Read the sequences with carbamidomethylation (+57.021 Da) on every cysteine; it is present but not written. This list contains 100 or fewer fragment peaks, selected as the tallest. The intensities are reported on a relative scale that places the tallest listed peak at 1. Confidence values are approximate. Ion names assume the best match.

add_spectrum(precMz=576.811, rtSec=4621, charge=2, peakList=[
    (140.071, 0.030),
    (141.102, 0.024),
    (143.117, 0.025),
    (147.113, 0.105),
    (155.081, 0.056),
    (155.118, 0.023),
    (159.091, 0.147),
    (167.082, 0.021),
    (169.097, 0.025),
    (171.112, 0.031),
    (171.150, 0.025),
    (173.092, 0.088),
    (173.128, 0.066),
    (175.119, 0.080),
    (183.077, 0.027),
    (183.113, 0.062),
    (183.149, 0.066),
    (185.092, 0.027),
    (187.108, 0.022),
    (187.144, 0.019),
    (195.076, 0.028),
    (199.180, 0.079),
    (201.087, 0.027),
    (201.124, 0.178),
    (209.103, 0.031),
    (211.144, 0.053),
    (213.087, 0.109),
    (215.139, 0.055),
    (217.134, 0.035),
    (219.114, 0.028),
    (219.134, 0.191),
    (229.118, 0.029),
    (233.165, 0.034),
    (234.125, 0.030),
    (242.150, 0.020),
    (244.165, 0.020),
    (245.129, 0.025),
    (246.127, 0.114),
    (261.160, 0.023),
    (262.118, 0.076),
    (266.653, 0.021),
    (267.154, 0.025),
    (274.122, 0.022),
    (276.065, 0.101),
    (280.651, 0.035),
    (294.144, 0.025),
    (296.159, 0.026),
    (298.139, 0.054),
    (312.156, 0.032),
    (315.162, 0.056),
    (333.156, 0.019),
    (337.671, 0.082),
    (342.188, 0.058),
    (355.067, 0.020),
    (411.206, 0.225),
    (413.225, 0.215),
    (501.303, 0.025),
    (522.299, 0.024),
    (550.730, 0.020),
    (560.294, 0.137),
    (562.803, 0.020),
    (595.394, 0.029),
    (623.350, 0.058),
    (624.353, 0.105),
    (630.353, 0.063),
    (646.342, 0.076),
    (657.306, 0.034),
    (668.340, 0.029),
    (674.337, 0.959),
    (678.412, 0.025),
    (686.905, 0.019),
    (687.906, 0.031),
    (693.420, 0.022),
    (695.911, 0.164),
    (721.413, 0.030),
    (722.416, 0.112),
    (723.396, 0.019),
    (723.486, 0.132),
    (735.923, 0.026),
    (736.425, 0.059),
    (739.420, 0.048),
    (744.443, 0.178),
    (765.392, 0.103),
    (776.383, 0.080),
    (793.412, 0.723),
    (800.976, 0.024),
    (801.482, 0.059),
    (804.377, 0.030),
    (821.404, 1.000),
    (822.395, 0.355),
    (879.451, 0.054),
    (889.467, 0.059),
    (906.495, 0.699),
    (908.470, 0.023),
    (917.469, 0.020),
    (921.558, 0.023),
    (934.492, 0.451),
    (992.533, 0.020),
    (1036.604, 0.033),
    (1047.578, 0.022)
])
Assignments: 201.124 [y2-H2O], 219.114 [int AF], 219.134 [y2], 233.165 [int FL-CO], 234.125 [int FN-CO], 261.160 [int FL], 262.118 [int FN], 280.651 [b5++], 333.156 [int AFN], 337.671 [b6++], 342.188 [b3], 411.206 [b7++], 413.225 [b4], 560.294 [b5], 646.342 [a6], 657.306 [b6-NH3], 674.337 [b6], 793.412 [a7], 804.377 [b7-NH3], 821.404 [b7], 906.495 [a8], 917.469 [b8-NH3], 934.492 [b8], 1047.578 [b9]
Sequence: RGQAFNFLLS
Estimated confidence: 99%
Molecular formula: C53H81N15O14; Calculated mass: 1151.6087 Da; Matched intensity: 57%; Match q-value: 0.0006; Organism: Equus caballus; Cleavage: one end was not made by the enzyme

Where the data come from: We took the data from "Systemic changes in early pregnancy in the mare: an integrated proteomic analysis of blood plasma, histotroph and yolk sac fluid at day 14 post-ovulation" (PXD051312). Source species: Equus caballus. Peptides were generated by digestion with trypsin. The spectra were recorded with HCD fragmentation.